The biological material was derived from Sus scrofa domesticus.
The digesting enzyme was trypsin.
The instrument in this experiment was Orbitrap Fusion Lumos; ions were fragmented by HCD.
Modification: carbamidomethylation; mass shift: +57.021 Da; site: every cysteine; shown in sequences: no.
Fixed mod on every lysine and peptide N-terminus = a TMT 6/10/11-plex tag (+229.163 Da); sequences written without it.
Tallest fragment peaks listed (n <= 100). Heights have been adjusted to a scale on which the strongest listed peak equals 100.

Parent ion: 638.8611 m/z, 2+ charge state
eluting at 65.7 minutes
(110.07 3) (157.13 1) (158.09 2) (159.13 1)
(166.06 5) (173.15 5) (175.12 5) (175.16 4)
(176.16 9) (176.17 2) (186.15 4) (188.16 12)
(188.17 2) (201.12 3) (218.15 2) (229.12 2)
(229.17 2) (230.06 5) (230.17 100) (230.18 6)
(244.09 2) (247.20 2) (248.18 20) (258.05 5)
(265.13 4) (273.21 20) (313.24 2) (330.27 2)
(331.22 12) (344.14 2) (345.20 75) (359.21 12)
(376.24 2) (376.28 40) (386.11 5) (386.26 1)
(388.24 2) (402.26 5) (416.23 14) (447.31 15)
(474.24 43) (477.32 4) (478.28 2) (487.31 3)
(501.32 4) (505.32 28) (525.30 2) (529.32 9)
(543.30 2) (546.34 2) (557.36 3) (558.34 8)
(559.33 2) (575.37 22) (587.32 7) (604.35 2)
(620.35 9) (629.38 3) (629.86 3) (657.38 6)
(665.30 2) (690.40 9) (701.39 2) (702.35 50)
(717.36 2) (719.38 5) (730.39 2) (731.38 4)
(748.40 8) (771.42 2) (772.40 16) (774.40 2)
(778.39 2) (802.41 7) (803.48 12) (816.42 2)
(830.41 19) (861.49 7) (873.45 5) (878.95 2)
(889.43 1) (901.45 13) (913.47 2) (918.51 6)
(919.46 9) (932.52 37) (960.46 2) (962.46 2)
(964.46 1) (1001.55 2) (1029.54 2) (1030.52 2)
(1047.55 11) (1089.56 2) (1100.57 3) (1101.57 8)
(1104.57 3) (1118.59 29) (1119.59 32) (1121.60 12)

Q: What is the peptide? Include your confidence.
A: EDLDQAK
Probability: 0.99

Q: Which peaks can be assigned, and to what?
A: 230.17: cleaved tag | 331.22: a1 | 344.14: internal-DLD | 359.21: b1 | 376.28: y1 | 447.31: y2 | 474.24: b2 | 557.36: y3-H2O | 558.34: y3-NH3 | 559.33: a3 | 575.37: y3 | 587.32: b3 | 629.86: p-H2O^2 | 690.40: y4 | 702.35: b4 | 802.41: a5 | 803.48: y5 | 830.41: b5 | 873.45: a6 | 901.45: b6 | 918.51: y6